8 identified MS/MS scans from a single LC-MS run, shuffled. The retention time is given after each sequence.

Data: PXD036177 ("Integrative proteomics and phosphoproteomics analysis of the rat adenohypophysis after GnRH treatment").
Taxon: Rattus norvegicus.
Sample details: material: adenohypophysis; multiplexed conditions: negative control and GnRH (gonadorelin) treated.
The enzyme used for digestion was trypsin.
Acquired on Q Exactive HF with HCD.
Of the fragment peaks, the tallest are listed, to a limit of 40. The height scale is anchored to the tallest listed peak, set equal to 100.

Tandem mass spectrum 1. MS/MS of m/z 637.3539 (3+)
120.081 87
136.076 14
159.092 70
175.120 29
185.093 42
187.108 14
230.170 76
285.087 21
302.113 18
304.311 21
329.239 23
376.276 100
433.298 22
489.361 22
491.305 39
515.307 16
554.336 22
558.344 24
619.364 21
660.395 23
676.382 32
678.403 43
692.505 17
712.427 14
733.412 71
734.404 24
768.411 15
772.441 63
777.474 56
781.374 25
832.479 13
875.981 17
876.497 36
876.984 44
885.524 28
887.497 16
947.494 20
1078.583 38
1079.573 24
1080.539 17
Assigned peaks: {"Imm-F": 120.081, "Imm-W": 159.092, "cleaved tag": 230.170, "int(WD)": 302.113, "y1": 376.276, "y2": 491.305, "y3": 619.364, "b4-H2O": 660.395, "y4": 676.382, "b4": 678.403, "y5": 733.412, "b5": 777.474, "y6": 832.479, "y7": 947.494, "b7": 1078.583}
Peptide: (tmt)-ISFTVWDVGGQDK(tmt)
Est. probability: 0.99
Not ruled out: none found
Recorded at 49.1 min

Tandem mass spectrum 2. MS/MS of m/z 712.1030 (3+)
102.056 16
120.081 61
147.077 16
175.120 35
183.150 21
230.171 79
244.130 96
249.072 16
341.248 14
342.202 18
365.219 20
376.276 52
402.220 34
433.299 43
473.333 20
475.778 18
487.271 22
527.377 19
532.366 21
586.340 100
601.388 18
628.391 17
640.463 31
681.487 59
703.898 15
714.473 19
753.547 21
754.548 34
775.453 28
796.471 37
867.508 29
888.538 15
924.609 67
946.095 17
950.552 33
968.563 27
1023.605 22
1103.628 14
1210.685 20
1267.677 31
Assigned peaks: {"Imm-E": 102.056, "y1": 147.077, "cleaved tag": 230.171, "y2": 244.130, "b2": 487.271, "b3": 586.340, "y3": 601.388, "int(PLLK(tmt))": 681.487, "y4": 714.473, "b5": 796.471, "b6": 867.508, "y6": 924.609, "b13 2+": 946.095, "b7-H2O": 950.552, "b7": 968.563, "b9": 1210.685}
Peptide: (tmt)-QEVPLATLEPLLK(tmt)PQ
Est. probability: 0.99
Not ruled out: none found
Recorded at 50.8 min

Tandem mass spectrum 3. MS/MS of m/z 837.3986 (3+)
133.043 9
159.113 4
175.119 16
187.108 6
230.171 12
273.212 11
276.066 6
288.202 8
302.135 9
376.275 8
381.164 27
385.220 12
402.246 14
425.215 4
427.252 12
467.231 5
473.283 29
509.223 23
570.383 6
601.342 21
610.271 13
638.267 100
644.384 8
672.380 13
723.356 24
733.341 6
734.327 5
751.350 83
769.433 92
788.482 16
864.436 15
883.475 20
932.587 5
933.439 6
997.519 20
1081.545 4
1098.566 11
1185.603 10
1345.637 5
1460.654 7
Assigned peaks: {"Imm-C(cam)": 133.043, "int(SV-CO)": 159.113, "y1": 175.119, "int(SV)": 187.108, "cleaved tag": 230.171, "int(DC(cam))": 276.066, "y2": 288.202, "int(SVD)": 302.135, "b1": 381.164, "y7 2+": 385.220, "y3": 402.246, "y4": 473.283, "b2": 509.223, "y5": 601.342, "a3": 610.271, "b3": 638.267, "y6": 672.380, "a4": 723.356, "b4-H2O": 733.341, "b4-NH3": 734.327, "b4": 751.350, "y7": 769.433, "b5": 864.436, "y8": 883.475, "y9": 997.519, "y10-NH3": 1081.545, "y10": 1098.566, "y11": 1185.603, "y12": 1345.637, "y13": 1460.654}
Peptide: (tmt)-C(triox)QEILSVDC(cam)STNNPAQANLR
Est. probability: 0.90
Not ruled out: none found
Recorded at 40.1 min

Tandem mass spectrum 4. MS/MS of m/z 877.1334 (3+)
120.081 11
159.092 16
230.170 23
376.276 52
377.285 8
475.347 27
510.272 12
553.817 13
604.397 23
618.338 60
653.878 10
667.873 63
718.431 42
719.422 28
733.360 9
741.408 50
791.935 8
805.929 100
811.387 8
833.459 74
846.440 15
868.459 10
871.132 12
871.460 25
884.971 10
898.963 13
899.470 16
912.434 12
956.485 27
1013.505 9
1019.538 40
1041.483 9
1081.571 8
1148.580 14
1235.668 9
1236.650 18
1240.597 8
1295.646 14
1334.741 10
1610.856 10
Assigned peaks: {"Imm-F": 120.081, "Imm-W": 159.092, "cleaved tag": 230.170, "y1": 376.276, "y2": 475.347, "y6 2+": 510.272, "b5 2+": 553.817, "b6 2+": 618.338, "b7 2+": 667.873, "y4": 718.431, "b8 2+": 741.408, "b9 2+": 805.929, "y5": 833.459, "parent-H2O 3+": 871.132, "parent-NH3 3+": 871.460, "b10 2+": 898.963, "b10 2+ isotope": 899.470, "b11 2+": 956.485, "b12 2+": 1013.505, "y6": 1019.538, "y7": 1148.580, "b6": 1235.668, "y8": 1295.646, "b7": 1334.741, "b9": 1610.856}
Peptide: (tmt)-FK(tmt)NEEEVFEWN(deam)NEVK(tmt)
Est. probability: 0.90
Not ruled out: (tmt)-FK(tmt)NEEEVFEWNN(deam)EVK(tmt) 0.05
Same sequence; the site is what is uncertain.
Recorded at 45.7 min

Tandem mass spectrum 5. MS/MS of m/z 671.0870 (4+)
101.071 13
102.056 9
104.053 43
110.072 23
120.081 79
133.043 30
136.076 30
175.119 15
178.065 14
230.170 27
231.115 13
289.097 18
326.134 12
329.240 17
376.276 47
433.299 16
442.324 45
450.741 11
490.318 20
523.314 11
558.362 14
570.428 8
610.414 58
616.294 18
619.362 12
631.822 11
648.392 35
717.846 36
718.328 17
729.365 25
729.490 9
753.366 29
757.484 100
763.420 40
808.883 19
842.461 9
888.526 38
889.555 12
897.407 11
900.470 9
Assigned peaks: {"Imm-Q": 101.071, "Imm-M": 104.053, "Imm-H": 110.072, "Imm-F": 120.081, "Imm-C(cam)": 133.043, "cleaved tag": 230.170, "int(C(cam)Q)": 289.097, "b1": 329.240, "y1": 376.276, "y2": 433.299, "b2": 442.324, "y7 2+": 450.741, "y3": 490.318, "b4": 610.414, "y10 2+": 631.822, "y5": 648.392, "y12 2+": 717.846, "a5": 729.490, "y13 2+": 753.366, "b5": 757.484, "y6": 763.420, "y14-NH3 2+": 808.883, "b6": 888.526, "y15 2+": 897.407, "y7": 900.470}
Peptide: (tmt)-VIPAFMC(cam)QAGDFTNHN(deam)GTGGK(tmt)
Est. probability: 0.99
Not ruled out: none found
Recorded at 47.5 min

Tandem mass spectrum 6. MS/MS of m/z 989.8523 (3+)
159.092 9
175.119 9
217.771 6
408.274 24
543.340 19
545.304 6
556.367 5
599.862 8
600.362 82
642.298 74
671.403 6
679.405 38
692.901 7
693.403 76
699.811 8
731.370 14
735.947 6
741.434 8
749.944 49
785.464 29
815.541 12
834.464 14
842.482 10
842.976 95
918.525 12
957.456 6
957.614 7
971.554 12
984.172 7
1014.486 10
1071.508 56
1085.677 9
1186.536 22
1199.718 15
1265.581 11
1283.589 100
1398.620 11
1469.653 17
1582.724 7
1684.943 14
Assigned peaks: {"Imm-W": 159.092, "y1": 175.119, "b3 2+": 408.274, "b6 2+": 543.340, "y4": 545.304, "b7 2+": 600.362, "y12 2+": 642.298, "b8 2+": 693.403, "y13 2+": 699.811, "y6": 731.370, "b9-NH3 2+": 741.434, "b9 2+": 749.944, "b10 2+": 785.464, "b3": 815.541, "b11-NH3 2+": 834.464, "b11 2+": 842.976, "b5": 957.614, "parent-NH3 3+": 984.172, "y9": 1014.486, "y10": 1071.508, "b6": 1085.677, "y11": 1186.536, "b7": 1199.718, "y12-H2O": 1265.581, "y12": 1283.589, "y13": 1398.620, "y14": 1469.653, "y15": 1582.724, "b11": 1684.943}
Peptide: (tmt)-K(tmt)IDAAQNWLADPN(deam)GGPEGEEQIR
Est. probability: 0.99
Not ruled out: none found
Recorded at 42.4 min

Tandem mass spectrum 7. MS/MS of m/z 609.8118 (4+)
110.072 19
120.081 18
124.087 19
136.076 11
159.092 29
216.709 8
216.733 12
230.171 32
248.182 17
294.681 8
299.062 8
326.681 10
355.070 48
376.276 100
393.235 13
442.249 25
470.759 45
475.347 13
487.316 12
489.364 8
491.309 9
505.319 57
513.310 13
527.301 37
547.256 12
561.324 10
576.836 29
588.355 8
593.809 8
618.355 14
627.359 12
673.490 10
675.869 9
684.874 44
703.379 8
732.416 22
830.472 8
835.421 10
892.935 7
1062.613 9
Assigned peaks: {"Imm-H": 110.072, "Imm-Y": 136.076, "Imm-W": 159.092, "cleaved tag": 230.171, "y3-CH4SO 2+": 294.681, "y3 2+": 326.681, "y1": 376.276, "b1": 393.235, "y2": 505.319, "b8 2+": 576.836, "y3-CH4SO": 588.355, "parent-CH4SO 4+": 593.809, "b9-H2O 2+": 618.355, "b9 2+": 627.359, "b10-H2O 2+": 675.869, "b10 2+": 684.874, "y4-CH4SO": 703.379, "b4": 732.416, "b12 2+": 835.421, "b13 2+": 892.935}
Peptide: (tmt)-YPIEHGIITN(deam)WDDM(ox)EK(tmt)
Est. probability: 0.95
Not ruled out: none found
Recorded at 43.2 min

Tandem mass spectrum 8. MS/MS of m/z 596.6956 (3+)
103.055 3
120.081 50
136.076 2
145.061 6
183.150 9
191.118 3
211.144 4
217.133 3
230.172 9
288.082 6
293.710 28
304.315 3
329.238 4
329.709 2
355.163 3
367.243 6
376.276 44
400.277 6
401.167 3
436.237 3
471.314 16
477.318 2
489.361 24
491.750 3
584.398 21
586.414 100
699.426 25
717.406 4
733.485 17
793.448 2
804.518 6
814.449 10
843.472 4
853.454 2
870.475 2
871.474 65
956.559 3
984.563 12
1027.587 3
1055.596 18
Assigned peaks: {"Imm-F": 120.081, "int(PL-CO)": 183.150, "int(PL)": 211.144, "cleaved tag": 230.172, "int(DN(deam)G)": 288.082, "y3 2+": 293.710, "b1": 329.238, "y4 2+": 367.243, "y1": 376.276, "b2": 400.277, "int(IDN(deam)G)": 401.167, "b3": 471.314, "y2": 489.361, "b4": 584.398, "y3": 586.414, "b5": 699.426, "y4": 733.485, "y5": 804.518, "b6": 814.449, "b7": 871.474, "a8": 956.559, "b8": 984.563, "b9": 1055.596}
Peptide: (tmt)-VAAIDN(deam)GLAFPLK(tmt)
Est. probability: 0.99
Not ruled out: none found
Recorded at 49.5 min